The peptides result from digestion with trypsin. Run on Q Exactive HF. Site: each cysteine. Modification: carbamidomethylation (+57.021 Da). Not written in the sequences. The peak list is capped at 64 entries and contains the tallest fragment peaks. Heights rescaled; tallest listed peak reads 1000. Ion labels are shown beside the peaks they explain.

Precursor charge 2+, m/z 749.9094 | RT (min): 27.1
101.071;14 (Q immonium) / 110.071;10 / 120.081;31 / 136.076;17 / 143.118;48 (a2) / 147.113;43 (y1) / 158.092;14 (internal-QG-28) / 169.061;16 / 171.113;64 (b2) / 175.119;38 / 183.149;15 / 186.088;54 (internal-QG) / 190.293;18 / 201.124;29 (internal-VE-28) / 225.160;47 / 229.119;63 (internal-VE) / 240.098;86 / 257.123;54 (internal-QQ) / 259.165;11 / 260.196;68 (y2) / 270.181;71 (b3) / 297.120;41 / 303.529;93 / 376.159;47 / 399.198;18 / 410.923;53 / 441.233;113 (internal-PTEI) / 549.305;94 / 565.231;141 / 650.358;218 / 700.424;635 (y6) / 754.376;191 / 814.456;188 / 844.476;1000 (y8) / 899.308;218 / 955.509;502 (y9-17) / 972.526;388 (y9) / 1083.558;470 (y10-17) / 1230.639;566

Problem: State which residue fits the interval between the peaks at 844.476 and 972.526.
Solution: They sit 128.050 apart, and that matches glutamine (Q) (residue mass 128.059).

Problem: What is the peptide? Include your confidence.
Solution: GLVEQQGSPTEIIK
Conf.: confident

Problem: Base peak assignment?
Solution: The peak at m/z 844.476 comes from y8, that is, the last 8 residues (GSPTEIIK), charge 1+.

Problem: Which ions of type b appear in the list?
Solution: b2 and b3.

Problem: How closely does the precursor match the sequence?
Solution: The calculated m/z comes out at 749.9092, for an error of +0.2 ppm.